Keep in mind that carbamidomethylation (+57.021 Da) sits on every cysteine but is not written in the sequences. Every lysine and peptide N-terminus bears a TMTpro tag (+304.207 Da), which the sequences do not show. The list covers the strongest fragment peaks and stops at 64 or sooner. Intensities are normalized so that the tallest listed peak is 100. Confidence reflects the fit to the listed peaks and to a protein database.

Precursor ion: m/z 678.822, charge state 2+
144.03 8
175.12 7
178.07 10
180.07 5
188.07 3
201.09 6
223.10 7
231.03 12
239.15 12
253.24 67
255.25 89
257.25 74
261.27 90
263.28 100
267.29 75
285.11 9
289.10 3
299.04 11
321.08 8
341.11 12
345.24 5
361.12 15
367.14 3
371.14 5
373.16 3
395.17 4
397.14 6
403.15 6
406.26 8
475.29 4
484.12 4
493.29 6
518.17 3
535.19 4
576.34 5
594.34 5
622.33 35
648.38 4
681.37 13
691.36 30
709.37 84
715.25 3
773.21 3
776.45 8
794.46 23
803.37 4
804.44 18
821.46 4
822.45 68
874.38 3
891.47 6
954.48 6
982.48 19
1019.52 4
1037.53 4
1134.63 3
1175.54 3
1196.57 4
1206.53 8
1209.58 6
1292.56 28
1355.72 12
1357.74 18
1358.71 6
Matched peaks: 535.19 is y4 | 406.26 is b1 +T | 493.29 is b2 +S | 622.33 is b3 +E | 709.37 is b4 +S | 822.45 is b5 +L | 982.48 is b6 +C | 518.17 is y4-NH3 | 475.29 is b2-H2O | 691.36 is b4-H2O | 804.44 is b5-H2O | 594.34 is a3 | 681.37 is a4 | 794.46 is a5 | 954.48 is a6
Hits:
1. TSESLCQNN: 99%
Modifications: only the fixed ones
Chemical formula: C47[13C]7H90N14[15N]2O22S
Calculated monoisotopic mass: 1355.6312 Da
Share of listed intensity explained: 29%
Bond coverage: 6 of 8
Measured neutral mass: 1355.629 Da
Peptide ends: one end was not made by the enzyme
Order not shown by the fragments: Q7-N9

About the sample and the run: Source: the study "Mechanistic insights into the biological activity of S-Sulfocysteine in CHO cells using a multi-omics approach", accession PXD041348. Source species: Cricetulus griseus. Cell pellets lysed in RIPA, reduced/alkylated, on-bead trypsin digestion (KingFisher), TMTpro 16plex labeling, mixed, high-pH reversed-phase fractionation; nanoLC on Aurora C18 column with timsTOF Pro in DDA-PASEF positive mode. Experimental condition: run type: fraction series; strain: CHO-K1 GS; material: cells; extract: tryptic peptides, high pH reversed-phase fraction; fraction: fraction 1. The proteins had been digested by trypsin. Spectrometer: timsTOF Pro.